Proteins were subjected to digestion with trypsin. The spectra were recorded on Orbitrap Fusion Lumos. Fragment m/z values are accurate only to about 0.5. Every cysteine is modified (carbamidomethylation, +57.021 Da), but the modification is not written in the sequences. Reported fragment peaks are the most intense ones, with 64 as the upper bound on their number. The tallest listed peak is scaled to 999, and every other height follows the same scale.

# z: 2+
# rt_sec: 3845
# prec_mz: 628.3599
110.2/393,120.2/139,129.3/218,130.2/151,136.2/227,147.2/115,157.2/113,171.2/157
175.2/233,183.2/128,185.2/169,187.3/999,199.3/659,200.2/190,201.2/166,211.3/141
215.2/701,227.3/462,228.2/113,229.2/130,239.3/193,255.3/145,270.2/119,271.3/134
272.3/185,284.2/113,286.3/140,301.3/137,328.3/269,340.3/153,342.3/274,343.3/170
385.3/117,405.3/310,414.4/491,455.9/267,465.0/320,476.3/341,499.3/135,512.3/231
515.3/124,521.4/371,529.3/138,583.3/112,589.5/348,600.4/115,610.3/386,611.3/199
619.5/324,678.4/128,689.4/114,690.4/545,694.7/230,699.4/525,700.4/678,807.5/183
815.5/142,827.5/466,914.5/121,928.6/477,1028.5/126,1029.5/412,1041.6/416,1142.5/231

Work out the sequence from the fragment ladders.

Given a precursor m/z of 628.3599 and a charge of 2+, the neutral mass equals 1254.705 Da.

Here is the y series, read from the C-terminus and starting from water plus a proton (19.018):
y1 175.2: +156.2 = R
y2 272.3: +97.1 = P
y4 476.3: +204.0 = a gap that may be F + G, or G + M(+15.99) (this step gives no order)
y5 589.5: +113.2 = L/I
y6 690.4: +100.9 = T
y7 827.5: +137.1 = H
y8 928.6: +101.1 = T
y9 1041.6: +113.0 = L/I
From: last y ion; to: whole peptide (MH+); difference: 214.1 = a gap that may be D + V, or L/I + T (this step gives no order)

Stepping through the b ions from the N-terminus, beginning from a proton (1.007):
b2 215.2: +214.2 = a gap that may be D + V, or L/I + T (this step gives no order)
b3 328.3: +113.1 = L/I

The steps fix {214.2}LTHTL{204.0}PR, where a mass stands for residues that they leave open. Read L as L or I.

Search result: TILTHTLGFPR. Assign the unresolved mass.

Gap 214.2 -> TI (214.132)
Gap 204.0 -> GF (204.090)
The peptide's calculated mass is 1254.708 Da.

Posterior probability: 99%
Annotated peaks:
- 110.2: imm(H)
- 120.2: imm(F)
- 157.2: y1-H2O
- 175.2: y1
- 187.3: a2
- 215.2: b2
- 255.3: y2-NH3
- 272.3: y2
- 328.3: b3
- 414.4: y7++
- 465.0: y8++
- 476.3: y4
- 521.4: y9++
- 589.5: y5
- 619.5: precursor-H2O++
- 690.4: y6
- 827.5: y7
- 928.6: y8
- 1041.6: y9